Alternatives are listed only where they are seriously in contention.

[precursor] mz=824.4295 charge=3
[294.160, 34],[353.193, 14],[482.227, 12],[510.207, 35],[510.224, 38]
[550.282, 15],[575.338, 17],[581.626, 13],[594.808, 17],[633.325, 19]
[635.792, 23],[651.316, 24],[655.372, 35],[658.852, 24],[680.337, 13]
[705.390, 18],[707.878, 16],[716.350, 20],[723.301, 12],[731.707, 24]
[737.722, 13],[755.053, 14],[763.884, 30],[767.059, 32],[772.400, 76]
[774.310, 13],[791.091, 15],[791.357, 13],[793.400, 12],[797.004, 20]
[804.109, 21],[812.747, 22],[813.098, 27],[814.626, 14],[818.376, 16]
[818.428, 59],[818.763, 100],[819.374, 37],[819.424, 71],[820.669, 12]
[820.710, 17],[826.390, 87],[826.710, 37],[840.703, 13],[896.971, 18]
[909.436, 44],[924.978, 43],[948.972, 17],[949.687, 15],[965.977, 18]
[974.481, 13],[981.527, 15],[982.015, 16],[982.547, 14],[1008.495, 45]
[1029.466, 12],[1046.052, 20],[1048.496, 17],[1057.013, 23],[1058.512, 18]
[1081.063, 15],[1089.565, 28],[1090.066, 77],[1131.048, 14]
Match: GVHSELGTLNFKQDQLESELVK (0.99)
Modified residues: none
Chemical formula: C108H175N29O37
Calculated monoisotopic mass: 2470.2704 Da
Share of listed intensity explained: 39%
Cleavages seen: 12 of 21
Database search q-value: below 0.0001
Observed mass: 2470.267 Da
Residues the ladder does not order: G1-V2, T8-N10, Q13-D14, Q15-E17, S18-E19, L20-K22
Marked peaks:
[294.160, 34] = b3,[353.193, 14] = unknown,[482.227, 12] = unknown,[510.207, 35] = unknown,[510.224, 38] = b5
[550.282, 15] = unknown,[575.338, 17] = y5,[581.626, 13] = unknown,[594.808, 17] = y10²⁺,[633.325, 19] = b12-H2O²⁺
[635.792, 23] = unknown,[651.316, 24] = unknown,[655.372, 35] = unknown,[658.852, 24] = y11²⁺,[680.337, 13] = b7
[705.390, 18] = unknown,[707.878, 16] = unknown,[716.350, 20] = unknown,[723.301, 12] = unknown,[731.707, 24] = unknown
[737.722, 13] = unknown,[755.053, 14] = unknown,[763.884, 30] = b14²⁺,[767.059, 32] = unknown,[772.400, 76] = y20³⁺
[774.310, 13] = unknown,[791.091, 15] = unknown,[791.357, 13] = unknown,[793.400, 12] = unknown,[797.004, 20] = unknown
[804.109, 21] = unknown,[812.747, 22] = unknown,[813.098, 27] = unknown,[814.626, 14] = unknown,[818.376, 16] = unknown
[818.428, 59] = precursor-H2O³⁺,[818.763, 100] = precursor-NH3³⁺,[819.374, 37] = unknown,[819.424, 71] = unknown,[820.669, 12] = unknown
[820.710, 17] = unknown,[826.390, 87] = unknown,[826.710, 37] = unknown,[840.703, 13] = unknown,[896.971, 18] = unknown
[909.436, 44] = unknown,[924.978, 43] = y16²⁺,[948.972, 17] = b17²⁺,[949.687, 15] = unknown,[965.977, 18] = unknown
[974.481, 13] = unknown,[981.527, 15] = y17²⁺,[982.015, 16] = unknown,[982.547, 14] = unknown,[1008.495, 45] = b10
[1029.466, 12] = unknown,[1046.052, 20] = y18²⁺,[1048.496, 17] = b19-NH3²⁺,[1057.013, 23] = b19²⁺,[1058.512, 18] = unknown
[1081.063, 15] = y19-NH3²⁺,[1089.565, 28] = y19²⁺,[1090.066, 77] = unknown,[1131.048, 14] = unknown

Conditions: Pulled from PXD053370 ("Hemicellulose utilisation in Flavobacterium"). The specimen is from Flavobacterium sp. F52. The sample: strain: DSM2064 (UW101); material: whole cells; medium: minimal A medium with glucose. Cleaved with trypsin. Instrument: Orbitrap Fusion.